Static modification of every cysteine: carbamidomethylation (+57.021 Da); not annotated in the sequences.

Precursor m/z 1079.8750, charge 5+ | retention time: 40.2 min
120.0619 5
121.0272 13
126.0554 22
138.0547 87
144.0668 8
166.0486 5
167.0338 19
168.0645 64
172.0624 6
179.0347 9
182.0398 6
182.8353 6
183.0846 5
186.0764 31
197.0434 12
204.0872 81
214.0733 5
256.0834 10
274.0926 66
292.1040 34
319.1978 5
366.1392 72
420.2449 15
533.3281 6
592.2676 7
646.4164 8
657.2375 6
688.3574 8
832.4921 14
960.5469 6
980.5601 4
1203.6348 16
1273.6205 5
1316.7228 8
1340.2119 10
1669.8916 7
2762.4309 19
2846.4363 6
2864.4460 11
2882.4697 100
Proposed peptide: MVSHHNLTTGATLINEQWLLTTAK with an N-glycan of about 2716 Da, composition not settled
Probability correct: 0.90
Observed mass: 5394.339 Da
Identified fragments: Y1 = 2882.4697, ox HexNAc fragment = 138.0547, ox HexNAc = 204.0872, ox HexHexNAc = 366.1392, ox NeuAc-H2O = 274.0926, ox HexNAc-2H2O = 168.0645, ox NeuAc = 292.1040, ox HexNAc-H2O = 186.0764, y10 = 1203.6348, y4 = 420.2449, y7 = 832.4921, Y0²⁺ = 1340.2119, ox HexNAc fragment = 144.0668, y11 = 1316.7228, y6 = 646.4164, b5 = 592.2676, ox HexHexNAcNeuAc = 657.2375, y5 = 533.3281, y8 = 960.5469, y3 = 319.1978

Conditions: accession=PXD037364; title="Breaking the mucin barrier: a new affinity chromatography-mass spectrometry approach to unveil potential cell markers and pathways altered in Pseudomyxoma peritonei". The study's record names Homo sapiens and Trypanosoma cruzi cruzi. The sample was digested using trypsin. Spectra were acquired on TripleTOF 6600.